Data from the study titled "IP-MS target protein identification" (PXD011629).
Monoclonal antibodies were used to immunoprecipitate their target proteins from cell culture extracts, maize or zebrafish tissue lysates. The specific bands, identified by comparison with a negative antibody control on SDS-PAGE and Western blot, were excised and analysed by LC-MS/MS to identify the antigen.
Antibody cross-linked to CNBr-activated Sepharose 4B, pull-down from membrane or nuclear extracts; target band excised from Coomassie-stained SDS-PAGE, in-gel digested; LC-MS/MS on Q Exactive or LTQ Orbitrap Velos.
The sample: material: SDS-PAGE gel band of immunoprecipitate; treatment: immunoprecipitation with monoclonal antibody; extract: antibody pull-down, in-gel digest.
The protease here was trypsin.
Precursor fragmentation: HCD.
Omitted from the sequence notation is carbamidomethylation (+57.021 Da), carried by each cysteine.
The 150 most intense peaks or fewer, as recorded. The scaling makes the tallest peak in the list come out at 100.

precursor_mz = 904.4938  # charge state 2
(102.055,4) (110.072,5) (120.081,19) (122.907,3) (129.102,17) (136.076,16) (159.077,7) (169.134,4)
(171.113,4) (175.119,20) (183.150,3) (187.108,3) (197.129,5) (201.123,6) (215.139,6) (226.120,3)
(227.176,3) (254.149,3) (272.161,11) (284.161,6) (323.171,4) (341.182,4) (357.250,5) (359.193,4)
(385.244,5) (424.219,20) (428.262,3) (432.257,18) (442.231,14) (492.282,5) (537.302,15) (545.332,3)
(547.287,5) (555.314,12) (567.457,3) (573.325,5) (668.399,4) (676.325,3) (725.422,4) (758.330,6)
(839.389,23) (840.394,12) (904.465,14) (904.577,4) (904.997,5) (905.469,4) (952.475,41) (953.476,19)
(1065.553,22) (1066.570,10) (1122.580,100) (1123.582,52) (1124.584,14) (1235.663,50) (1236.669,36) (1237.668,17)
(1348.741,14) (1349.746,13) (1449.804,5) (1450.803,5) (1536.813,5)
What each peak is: 175.119: y(1) +R, 432.257: y(3) +KE, 547.287: y(4) +D, 676.325: y(5) +E, 839.389: y(6) +Y, 952.475: y(7) +L, 1065.553: y(8) +I, 1122.580: y(9) +G, 1235.663: y(10) +L, 1348.741: y(11) +L, 1449.804: y(12) +T, 159.077: b(2) +TG, 272.161: b(3) +L, 359.193: b(4) +S, 573.325: b(6) +TL, 254.149: b(3)-H2O, 341.182: b(4)-H2O, 442.231: b(5)-H2O, 555.314: b(6)-H2O, 668.399: b(7)-H2O, 725.422: b(8)-H2O, 545.332: a(6), 171.113: internal-GL, 197.129: internal-TL-H2O, 201.123: internal-LS, 215.139: internal-TL, 227.176: internal-LL, 385.244: internal-TLLG, 102.055: immonium E, 136.076: immonium Y, 840.394: y(6) 13C, 953.476: y(7) 13C, 1123.582: y(9) 13C, 1124.584: y(9) 13C2, 1236.669: y(10) 13C, 1237.668: y(10) 13C2, 1349.746: y(11) 13C, 1450.803: y(12) 13C
Possible peptides:
1. TGLSTLLGILYEDKER 99%
Modified residues: none
Elemental formula: C80H134N20O27
Theoretical neutral mass: 1806.9727 Da
Bonds covered: 13 of 15
From protein: Protein unc-93 homolog B1 (UNC93B1, Q9H1C4)
Residues: 451-466
Taxon: Homo sapiens